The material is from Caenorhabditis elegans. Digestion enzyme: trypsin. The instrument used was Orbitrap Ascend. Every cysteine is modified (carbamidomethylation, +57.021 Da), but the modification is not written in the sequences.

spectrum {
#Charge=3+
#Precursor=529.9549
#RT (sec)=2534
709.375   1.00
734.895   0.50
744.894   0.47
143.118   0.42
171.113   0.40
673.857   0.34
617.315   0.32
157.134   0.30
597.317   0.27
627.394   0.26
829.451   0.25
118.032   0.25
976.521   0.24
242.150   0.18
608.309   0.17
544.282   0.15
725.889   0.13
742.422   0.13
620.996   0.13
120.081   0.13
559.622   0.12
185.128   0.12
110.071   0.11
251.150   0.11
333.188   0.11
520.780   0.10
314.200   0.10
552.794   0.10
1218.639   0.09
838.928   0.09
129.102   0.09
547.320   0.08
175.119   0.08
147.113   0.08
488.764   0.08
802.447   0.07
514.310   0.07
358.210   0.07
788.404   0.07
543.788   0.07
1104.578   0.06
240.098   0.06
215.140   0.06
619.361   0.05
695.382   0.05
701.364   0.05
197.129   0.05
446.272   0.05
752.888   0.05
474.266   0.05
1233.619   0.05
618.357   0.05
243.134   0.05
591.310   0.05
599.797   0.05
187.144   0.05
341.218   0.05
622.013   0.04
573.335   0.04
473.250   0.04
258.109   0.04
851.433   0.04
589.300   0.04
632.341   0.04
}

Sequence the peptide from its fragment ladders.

Precursor record: m/z 529.9549 | charge 3+ | neutral mass 1586.843 Da.

y series, read from the C-terminus, beginning at water plus a proton (19.018):
y1 147.113: +128.095 = K
y3 358.210: +211.097 = a gap consistent with N + P
y4 514.310: +156.100 = R
y5 627.394: +113.084 = L/I
y6 742.422: +115.028 = possibly D
y7 829.451: +87.029 = S
y8 976.521: +147.070 = F
y9 1104.578: +128.057 = Q
y10 1233.619: +129.041 = E
MH+ exceeds the last y ion by 354.23, corresponding to a gap, left open

b series | from N-terminus | start H+ (1.007):
b2 171.113: +170.106 = a gap consistent with A + V, or G + L/I
b3 242.150: +71.037 = A

Joining the ladders at b 242.150 and y 1233.619: 113.09 = L/I

The steps fix <170.106>ALEQFS<115.028>LR<211.097>K, where a mass stands for residues that they leave open. Any L could be I.

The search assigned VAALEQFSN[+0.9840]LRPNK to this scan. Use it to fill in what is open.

Gap 170.106 -> VA (170.106)
Gap 115.028 -> N[+0.9840] (115.027)
Gap 211.097 -> PN (211.096)
The peptide's calculated mass is 1586.842 Da.

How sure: very high, 99%
Annotation: y(1) = 147.113 | y(3) = 358.210 | y(4) = 514.310 | y(5) = 627.394 | y(5)(2+) = 314.200 | y(6) = 742.422 | y(7) = 829.451 | y(8) = 976.521 | y(8)(2+) = 488.764 | y(9) = 1104.578 | y(9)(2+) = 552.794 | y(10) = 1233.619 | y(10)(2+) = 617.315 | y(11)(2+) = 673.857 | y(12)(2+) = 709.375 | y(12)(3+) = 473.250 | y(13)(2+) = 744.894 | b(2) = 171.113 | b(3) = 242.150 | y(1)-18 = 129.102 | y(9)-18(2+) = 543.788 | y(9)-17(2+) = 544.282 | y(10)-18(2+) = 608.309 | a(2) = 143.118 | int(AL-28) = 157.134 | int(AL) = 185.128 | int(LE-28) = 215.140 | int(EQ-18) = 240.098 | int(LE) = 243.134 | int(EQ) = 258.109 | imm(F) = 120.081